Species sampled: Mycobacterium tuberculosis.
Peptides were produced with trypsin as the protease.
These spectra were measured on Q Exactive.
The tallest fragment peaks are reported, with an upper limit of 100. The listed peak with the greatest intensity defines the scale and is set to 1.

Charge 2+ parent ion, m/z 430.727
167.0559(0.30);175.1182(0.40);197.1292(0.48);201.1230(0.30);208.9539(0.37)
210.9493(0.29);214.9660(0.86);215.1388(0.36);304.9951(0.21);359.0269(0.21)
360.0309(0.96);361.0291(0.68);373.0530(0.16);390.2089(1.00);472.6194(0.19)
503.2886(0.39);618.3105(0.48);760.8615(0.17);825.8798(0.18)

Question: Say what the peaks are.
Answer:
175.1182  y1
390.2089  y3
503.2886  y4
618.3105  y5
215.1388  a2

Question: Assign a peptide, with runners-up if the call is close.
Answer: ELDISQR, probability 0.98

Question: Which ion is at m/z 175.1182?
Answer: m/z 175.1182 is labelled y1, which refers to the last residue (R), charge 1+.